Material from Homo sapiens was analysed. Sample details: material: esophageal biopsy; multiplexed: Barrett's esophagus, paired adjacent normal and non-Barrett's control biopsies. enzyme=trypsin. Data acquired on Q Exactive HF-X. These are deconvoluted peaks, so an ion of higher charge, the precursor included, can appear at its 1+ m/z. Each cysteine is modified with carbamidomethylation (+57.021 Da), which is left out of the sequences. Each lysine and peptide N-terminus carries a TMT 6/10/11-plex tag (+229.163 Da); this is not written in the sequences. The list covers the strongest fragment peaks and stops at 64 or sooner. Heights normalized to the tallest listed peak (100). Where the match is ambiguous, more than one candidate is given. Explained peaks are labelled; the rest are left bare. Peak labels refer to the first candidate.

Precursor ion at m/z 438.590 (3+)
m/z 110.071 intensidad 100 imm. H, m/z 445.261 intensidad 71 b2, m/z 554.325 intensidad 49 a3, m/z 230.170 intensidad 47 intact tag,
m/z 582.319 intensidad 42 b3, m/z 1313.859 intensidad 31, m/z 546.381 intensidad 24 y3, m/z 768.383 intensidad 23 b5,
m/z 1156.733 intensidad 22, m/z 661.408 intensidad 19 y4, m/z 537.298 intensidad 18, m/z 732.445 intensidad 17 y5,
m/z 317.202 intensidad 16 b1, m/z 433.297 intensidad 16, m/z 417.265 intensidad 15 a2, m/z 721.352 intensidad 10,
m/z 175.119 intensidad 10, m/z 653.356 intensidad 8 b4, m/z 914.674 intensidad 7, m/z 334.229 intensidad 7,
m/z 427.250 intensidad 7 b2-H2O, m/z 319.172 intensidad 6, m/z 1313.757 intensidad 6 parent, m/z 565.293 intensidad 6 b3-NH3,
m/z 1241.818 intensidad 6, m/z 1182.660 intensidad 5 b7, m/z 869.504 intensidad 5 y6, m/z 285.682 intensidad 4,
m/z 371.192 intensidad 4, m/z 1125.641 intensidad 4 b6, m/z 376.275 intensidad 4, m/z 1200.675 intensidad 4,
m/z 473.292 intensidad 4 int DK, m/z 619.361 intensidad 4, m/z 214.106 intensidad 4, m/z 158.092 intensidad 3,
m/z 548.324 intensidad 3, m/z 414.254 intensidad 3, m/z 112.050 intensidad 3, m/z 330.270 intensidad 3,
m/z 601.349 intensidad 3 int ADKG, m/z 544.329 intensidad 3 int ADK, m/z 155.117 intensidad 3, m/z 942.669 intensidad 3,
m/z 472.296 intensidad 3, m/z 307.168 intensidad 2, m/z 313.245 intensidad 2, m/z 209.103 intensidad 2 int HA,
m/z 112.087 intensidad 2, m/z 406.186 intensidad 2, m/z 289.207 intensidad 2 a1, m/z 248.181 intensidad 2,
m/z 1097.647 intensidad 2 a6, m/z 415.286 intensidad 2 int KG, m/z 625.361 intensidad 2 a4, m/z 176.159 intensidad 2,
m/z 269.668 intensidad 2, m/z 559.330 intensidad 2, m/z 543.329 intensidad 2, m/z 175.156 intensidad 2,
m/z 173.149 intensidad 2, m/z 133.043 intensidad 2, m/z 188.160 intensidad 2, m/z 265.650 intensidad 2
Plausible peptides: {"SQHADKGL": "high"}
Modifications: only the fixed ones
Calculated monoisotopic mass: 1312.7505 Da
Matched intensity: 70%
Bond coverage: 7 of 7
Protein match: Thioredoxin-related transmembrane protein 4 (TMX4, Q9H1E5)
Taxon: Homo sapiens
Precursor neutral mass: 1312.748 Da
Residues whose order the peaks leave open: none